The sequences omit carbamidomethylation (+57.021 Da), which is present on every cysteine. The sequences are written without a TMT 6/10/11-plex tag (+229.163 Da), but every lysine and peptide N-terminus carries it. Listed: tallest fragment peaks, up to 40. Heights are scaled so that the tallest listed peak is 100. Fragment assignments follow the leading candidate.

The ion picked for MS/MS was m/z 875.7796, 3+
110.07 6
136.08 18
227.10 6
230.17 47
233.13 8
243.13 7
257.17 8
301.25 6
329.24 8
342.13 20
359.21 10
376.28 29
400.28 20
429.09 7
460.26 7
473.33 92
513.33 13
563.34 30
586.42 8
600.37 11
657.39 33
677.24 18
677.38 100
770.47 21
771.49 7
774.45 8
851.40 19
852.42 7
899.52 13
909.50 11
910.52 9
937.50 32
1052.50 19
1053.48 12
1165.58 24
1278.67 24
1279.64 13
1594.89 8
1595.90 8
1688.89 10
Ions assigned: {"y1 +K": 376.28, "y2 +H": 513.33, "y2(2+)": 257.17, "y3 +S": 600.37, "y4 +G": 657.39, "y5 +I": 770.47, "y6 +E": 899.52, "b1 +V": 329.24, "b2 +A": 400.28, "b3 +Y": 563.34, "b4 +N": 677.38, "b6 +PY": 937.50, "a1": 301.25, "a6": 909.50, "internal PE": 227.10, "internal IE": 243.13, "internal PED": 342.13, "internal PEDYGD": 677.24, "immonium H": 110.07, "immonium Y": 136.08, "intact tag": 230.17}
Sequence: VAYNPYPEDYGDIEIGSHK
Match probability: 99%
Chemical formula: C114[13C]8H179N25[15N]2O37
Calculated monoisotopic mass: 2624.3164 Da
Error: +0.2 ppm
Intensity explained: 60%
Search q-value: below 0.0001

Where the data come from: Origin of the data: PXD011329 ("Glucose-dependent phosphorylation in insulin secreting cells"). Sampled organism(s): Rattus norvegicus. Sample conditions: strain: INS-1E; material: cell lysate; medium: Krebs-Ringer bicarbonate HEPES buffer; multiplexed conditions: high glucose 16.7 mM and low glucose 2.5 mM at 5, 30 and 60 min. Digested with trypsin. Instrument = LTQ Orbitrap Elite.